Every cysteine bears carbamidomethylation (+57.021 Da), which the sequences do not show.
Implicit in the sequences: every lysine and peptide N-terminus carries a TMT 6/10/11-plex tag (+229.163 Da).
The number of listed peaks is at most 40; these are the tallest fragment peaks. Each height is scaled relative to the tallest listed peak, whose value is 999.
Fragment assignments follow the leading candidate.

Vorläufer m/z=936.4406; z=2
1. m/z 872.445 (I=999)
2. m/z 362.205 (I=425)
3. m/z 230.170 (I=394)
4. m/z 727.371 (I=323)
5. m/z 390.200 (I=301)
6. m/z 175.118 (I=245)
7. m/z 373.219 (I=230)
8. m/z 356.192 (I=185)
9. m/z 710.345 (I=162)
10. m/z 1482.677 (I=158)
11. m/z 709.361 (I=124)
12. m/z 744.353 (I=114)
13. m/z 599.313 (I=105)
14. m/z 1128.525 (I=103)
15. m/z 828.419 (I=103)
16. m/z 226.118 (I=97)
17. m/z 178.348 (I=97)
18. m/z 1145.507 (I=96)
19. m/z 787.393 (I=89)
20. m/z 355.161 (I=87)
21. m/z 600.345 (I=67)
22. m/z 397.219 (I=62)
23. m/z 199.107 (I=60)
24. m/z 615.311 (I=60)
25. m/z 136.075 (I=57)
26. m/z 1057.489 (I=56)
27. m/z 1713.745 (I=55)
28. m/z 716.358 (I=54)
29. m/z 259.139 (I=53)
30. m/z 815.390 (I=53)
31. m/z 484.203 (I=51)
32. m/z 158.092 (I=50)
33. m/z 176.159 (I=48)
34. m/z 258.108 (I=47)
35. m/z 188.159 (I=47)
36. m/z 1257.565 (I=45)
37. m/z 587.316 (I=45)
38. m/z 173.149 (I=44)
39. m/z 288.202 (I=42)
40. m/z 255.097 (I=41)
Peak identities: 175.118 y1, 373.219 y3, 599.313 y5, 727.371 y6, 1057.489 y10, 1128.525 y11, 1257.565 y12, 1482.677 y14, 390.200 b1, 615.311 b3, 744.353 b4, 815.390 b5, 1145.507 b9, 158.092 y1-NH3, 259.139 y2-NH3, 356.192 y3-NH3, 709.361 y6-H2O, 710.345 y6-NH3, 362.205 a1, 587.316 a3, 716.358 a4, 787.393 a5, 199.107 PT internal, 226.118 PQ internal, 258.108 QE internal, 355.161 PQE internal, 230.170 tag ion
Putative IDs:
#1 CPQEAGASDQPEPTR: almost certain
Elemental formula: C73[13C]4H123N22[15N]O29S | Calculated monoisotopic mass: 1870.8682 Da | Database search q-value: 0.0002 | Residues whose order the peaks leave open: P2-Q3, G6-D9, P11-E12, P13-T14

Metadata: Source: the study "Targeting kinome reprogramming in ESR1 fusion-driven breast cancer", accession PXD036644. Species listed for the study: Homo sapiens and Mus musculus. Experimental condition: material: patient-derived xenograft tumor; clinical group: ER-positive breast cancer; fraction: 04. Protease: trypsin. Instrument = LTQ Orbitrap; fragmentation = HCD.